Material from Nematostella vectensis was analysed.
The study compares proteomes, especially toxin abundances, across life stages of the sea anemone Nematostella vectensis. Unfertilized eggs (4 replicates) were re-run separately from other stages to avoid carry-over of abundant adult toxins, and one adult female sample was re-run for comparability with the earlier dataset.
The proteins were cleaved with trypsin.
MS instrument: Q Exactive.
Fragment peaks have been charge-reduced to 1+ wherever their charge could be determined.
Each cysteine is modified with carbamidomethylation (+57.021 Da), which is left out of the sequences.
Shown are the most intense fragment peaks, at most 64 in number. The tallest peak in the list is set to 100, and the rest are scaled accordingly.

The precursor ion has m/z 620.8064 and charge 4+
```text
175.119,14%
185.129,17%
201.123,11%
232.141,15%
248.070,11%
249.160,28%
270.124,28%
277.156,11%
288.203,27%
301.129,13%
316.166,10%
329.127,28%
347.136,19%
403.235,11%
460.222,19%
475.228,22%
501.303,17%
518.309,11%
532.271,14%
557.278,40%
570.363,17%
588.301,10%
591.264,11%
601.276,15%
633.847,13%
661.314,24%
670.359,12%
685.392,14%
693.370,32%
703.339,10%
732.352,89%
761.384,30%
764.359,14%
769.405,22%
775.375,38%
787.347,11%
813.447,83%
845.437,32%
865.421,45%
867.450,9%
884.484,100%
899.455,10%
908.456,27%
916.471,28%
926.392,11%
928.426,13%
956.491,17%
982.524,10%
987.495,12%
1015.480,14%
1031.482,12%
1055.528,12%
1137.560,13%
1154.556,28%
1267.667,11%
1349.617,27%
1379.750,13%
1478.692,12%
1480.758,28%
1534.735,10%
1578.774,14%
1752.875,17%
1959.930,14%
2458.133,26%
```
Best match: LADHPTEPCTIKDVVTDLQDGR 0.90
Chemical formula: C104H170N30O38S; Error: -1.9 ppm; Share of listed intensity explained: 8%; Cleavages seen: 7 of 21; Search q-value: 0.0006; Organism: Nematostella vectensis; Stretches of unproven order: L1-A2, D3-E7, P8-D13, V14-T16, D17-L18, Q19-D20
Peak identities: 175.119 y1, 232.141 y2, 475.228 y4, 703.339 y6, 185.129 b2, 764.359 b7, 1478.692 b13